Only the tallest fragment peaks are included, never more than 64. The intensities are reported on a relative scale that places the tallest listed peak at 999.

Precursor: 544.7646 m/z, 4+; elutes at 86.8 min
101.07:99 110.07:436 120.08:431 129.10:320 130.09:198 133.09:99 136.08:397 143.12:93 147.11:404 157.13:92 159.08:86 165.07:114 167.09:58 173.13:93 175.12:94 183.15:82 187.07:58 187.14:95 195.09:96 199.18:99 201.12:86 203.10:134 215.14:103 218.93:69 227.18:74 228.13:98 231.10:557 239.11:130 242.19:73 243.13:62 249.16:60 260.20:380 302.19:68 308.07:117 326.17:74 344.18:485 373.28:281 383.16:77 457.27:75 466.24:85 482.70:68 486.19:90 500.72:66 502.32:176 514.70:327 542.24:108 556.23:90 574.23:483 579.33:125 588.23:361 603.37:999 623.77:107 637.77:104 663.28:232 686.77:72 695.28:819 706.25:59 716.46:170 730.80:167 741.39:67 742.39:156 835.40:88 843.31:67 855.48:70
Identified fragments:
ion	m/z
y1+ +K	147.11
y2+ +L	260.20
y3+ +L	373.28
y3++	187.14
y4+ +E	502.32
y5+ +T	603.37
y5++	302.19
y6+ +I	716.46
b2+ +M[Oxidation]C[Carbamidomethyl]	308.07
b5+ +NFH	706.25
b6+ +H	843.31
b7++ +Q	486.19
b8++ +G	514.70
b9++ +F	588.23
b10++ +V	637.77
b11++ +D	695.28
b12++ +A	730.80
y1-H2O+	129.10
y1-NH3+	130.09
y2-H2O+	242.19
b11-NH3++	686.77
internal DA-CO	159.08
internal DA	187.07
internal LL-CO	199.18
internal TE-CO	203.10
internal IT	215.14
internal LL	227.18
internal TE	231.10
internal EL	243.13
internal ITE-H2O	326.17
internal ITE	344.18
internal ITEL	457.27
imm Q	101.07
imm H	110.07
imm F	120.08
Top hit: M[Oxidation]C[Carbamidomethyl]NFHHQGFVDAITELLK (secure, 99%)
Modified residues: oxidation on M1 and carbamidomethylation on C2
Chemical formula: C96H146N26O28S2
Error: +2.4 ppm
Matched intensity: 70%
Cleavages seen: 14 of 17
Protein: Exocyst complex component 6 (EXOC6, Q8TAG9)
Residues: 65-82
Protein's organism: Homo sapiens
Precursor neutral mass: 2175.029 Da
Order taken from the database: M1-C2, N3-H5

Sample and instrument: Organism(s): Homo sapiens. The sample: strain: U2OS; material: cells; treatment: MG132 (proteasome inhibitor); dose: 10 µM; time: 4 h; medium: DMEM with 10% fetal bovine serum; extract: diGly (K-ε-GG) antibody enrichment; fraction: pool P2. Proteins were digested with trypsin. MS instrument: Q Exactive | fragmentation: HCD.